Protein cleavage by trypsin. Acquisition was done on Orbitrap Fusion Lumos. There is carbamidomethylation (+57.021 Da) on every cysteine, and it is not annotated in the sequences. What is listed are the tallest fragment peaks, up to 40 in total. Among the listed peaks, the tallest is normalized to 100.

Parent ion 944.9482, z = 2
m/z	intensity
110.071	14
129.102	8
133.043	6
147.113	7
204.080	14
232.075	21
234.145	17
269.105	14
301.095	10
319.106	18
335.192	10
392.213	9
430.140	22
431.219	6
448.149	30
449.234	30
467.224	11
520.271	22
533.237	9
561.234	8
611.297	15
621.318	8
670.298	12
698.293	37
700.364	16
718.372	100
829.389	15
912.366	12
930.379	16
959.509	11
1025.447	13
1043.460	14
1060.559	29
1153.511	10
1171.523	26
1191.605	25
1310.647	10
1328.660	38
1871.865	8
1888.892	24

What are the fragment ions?
147.113 = y1 +K | 234.145 = y2 +S | 335.192 = y3 +T | 392.213 = y4 +G | 449.234 = y5 +G | 520.271 = y6 +A | 621.318 = y7 +T | 718.372 = y8 +P | 959.509 = y10 +LQ | 1060.559 = y11 +T | 1191.605 = y12 +M | 1328.660 = y13 +H | 232.075 = b2 +CA | 319.106 = b3 +S | 448.149 = b4 +E | 561.234 = b5 +I | 698.293 = b6 +H | 930.379 = b8 +MT | 1043.460 = b9 +L | 1171.523 = b10 +Q | 129.102 = y1-H2O | 431.219 = y5-H2O | 700.364 = y8-H2O | 1310.647 = y13-H2O | 301.095 = b3-H2O | 430.140 = b4-H2O | 912.366 = b8-H2O | 1025.447 = b9-H2O | 1153.511 = b10-H2O | 133.043 = a1 | 204.080 = a2 | 533.237 = a5 | 670.298 = a6 | 1888.892 = precursor | 269.105 = int. HM | 467.224 = int. SEIH | 110.071 = H immonium

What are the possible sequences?
CASEIHMTLQPTAGGTSK, probability 99%